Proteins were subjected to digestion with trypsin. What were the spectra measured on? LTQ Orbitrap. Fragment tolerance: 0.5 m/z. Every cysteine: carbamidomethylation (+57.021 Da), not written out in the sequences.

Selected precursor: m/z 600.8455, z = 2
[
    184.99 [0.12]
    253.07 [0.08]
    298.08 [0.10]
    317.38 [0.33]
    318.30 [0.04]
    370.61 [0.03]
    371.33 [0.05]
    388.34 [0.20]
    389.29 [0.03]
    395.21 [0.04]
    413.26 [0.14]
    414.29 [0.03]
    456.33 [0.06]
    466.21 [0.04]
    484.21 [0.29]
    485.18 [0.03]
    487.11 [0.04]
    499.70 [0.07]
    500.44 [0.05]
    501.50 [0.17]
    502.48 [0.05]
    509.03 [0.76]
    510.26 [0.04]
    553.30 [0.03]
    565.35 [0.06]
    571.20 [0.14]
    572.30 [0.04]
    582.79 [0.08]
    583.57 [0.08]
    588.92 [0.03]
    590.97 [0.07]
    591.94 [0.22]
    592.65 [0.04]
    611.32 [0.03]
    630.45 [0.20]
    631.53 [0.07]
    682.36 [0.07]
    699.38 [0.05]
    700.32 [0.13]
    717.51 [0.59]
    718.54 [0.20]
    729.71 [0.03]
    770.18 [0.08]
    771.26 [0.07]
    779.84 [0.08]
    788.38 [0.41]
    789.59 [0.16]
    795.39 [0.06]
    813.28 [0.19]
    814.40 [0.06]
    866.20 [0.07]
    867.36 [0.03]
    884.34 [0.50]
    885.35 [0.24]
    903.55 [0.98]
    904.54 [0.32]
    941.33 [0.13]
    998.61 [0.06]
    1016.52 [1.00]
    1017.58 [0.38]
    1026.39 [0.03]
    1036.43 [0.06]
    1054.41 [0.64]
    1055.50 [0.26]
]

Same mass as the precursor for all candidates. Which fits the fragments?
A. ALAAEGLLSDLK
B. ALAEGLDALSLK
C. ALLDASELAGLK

Which one? C, ALLDASELAGLK.

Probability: 0.99
Assignments: 1016.52: y10, 903.55: y9, 509.03: y10^2, 1054.41: b11, 717.51: y7, 884.34: b9, 788.38: y8, 1017.58: y10 iso1, 317.38: y3, 904.54: y9 iso1, 484.21: b5, 1055.50: b11 iso1, 885.35: b9 iso1, 591.94: precursor-H2O^2, 630.45: y6, 718.54: y7 iso1, 388.34: y4, 813.28: b8, 501.50: y5, 571.20: b6, 413.26: b4, 700.32: b7, 941.33: b10, 184.99: b2, 298.08: b3, 631.53: y6 iso1, 682.36: b7-H2O, 1036.43: b11-H2O, 795.39: b8-H2O, 998.61: y10-H2O, 814.40: b8 iso1, 565.35: y11^2, 456.33: a5, 502.48: y5 iso1, 699.38: y7-H2O, 371.33: y4-NH3, 466.21: b5-H2O, 395.21: b4-H2O, 572.30: b6 iso1, 553.30: b6-H2O, 485.18: b5 iso1, 414.29: b4 iso1, 389.29: y4 iso1